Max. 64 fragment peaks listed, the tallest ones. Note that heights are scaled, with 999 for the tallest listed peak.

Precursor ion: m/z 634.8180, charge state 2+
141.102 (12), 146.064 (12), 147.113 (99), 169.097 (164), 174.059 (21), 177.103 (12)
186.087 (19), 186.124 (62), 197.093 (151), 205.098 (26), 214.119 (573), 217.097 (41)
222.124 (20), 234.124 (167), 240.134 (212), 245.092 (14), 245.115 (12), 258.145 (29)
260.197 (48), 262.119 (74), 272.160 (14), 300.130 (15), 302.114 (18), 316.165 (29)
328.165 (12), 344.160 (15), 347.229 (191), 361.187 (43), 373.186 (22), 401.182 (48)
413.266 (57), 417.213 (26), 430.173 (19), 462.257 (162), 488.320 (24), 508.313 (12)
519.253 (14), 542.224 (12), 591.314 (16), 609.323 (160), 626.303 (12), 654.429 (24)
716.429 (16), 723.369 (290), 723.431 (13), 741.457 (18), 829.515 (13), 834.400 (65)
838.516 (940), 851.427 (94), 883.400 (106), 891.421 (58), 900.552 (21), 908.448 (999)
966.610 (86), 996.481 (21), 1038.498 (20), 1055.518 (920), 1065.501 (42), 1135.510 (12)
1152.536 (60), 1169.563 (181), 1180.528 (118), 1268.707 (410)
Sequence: VNFGQNFDSLK
Certainty: 0.99
Modifications: none
Calculated mass: 1267.6197 Da
Precursor mass error: +1.4 ppm
Intensity explained: 64%
Bond coverage: 10 of 10
Protein: Collagen alpha-5(VI) chain (Col6a5, A6H584)
Taxon: Mus musculus
Precursor neutral mass: 1267.621 Da
Stretches of unproven order: none
Peaks accounted for:
m/z 147.113: y1
m/z 177.103: FG-28 internal
m/z 186.087: GQ internal
m/z 186.124: a2
m/z 197.093: b2-17
m/z 205.098: FG internal
m/z 214.119: b2
m/z 234.124: NF-28 internal
m/z 260.197: y2
m/z 262.119: NF internal
m/z 300.130: GQN internal
m/z 344.160: b3-17
m/z 347.229: y3
m/z 361.187: b3
m/z 401.182: b4-17
m/z 417.213: y7-18(2+)
m/z 462.257: y4
m/z 519.253: y9-18(2+)
m/z 591.314: y5-18
m/z 609.323: y5
m/z 626.303: precursor-17(2+)
m/z 723.369: y6
m/z 834.400: y7-17
m/z 851.427: y7
m/z 891.421: y8-17
m/z 908.448: y8
m/z 1038.498: y9-17
m/z 1055.518: y9
m/z 1152.536: y10-17
m/z 1169.563: y10

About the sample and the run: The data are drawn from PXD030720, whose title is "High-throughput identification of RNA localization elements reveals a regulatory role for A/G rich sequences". Species sampled: Mus musculus. Sample details: material: RNA pull-down eluate from differentiated neuronal cell lysate; extract: desthiobiotinylated RNA affinity purification. The digest was prepared with trypsin. Data were collected on Q Exactive HF. Multiply charged fragments may be listed at their singly charged m/z, since the data were charge-deconvoluted.